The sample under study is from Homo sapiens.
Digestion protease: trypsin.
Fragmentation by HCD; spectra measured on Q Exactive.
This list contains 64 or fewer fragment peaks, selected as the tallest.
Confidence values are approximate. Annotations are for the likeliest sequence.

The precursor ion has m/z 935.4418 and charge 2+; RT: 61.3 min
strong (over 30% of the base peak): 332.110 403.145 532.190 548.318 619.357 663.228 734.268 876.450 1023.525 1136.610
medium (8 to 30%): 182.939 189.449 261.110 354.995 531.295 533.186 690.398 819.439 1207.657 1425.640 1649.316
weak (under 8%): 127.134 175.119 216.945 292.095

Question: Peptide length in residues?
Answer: 17 amino acid residues.

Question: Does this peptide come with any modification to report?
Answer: Yes, it carries acetylation on the N-terminus.

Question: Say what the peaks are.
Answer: 175.119 y1 +R, 548.318 y4 +PYL, 619.357 y5 +A, 690.398 y6 +A, 819.439 y7 +E, 876.450 y8 +G, 1023.525 y9 +F, 1136.610 y10 +I, 1207.657 y11 +A, 332.110 b3 +(ac)-SSD, 403.145 b4 +A, 532.190 b5 +E, 663.228 b6 +M, 734.268 b7 +A, 531.295 y4-NH3

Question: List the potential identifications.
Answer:
1. (ac)-SSDAEMAIFGEAAPYLR (99%)

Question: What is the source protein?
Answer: Myosin-13 (MYH13, Q9UKX3), residues 2 to 18.

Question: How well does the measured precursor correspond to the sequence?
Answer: Calc. m/z 935.4380, error +4.1 ppm.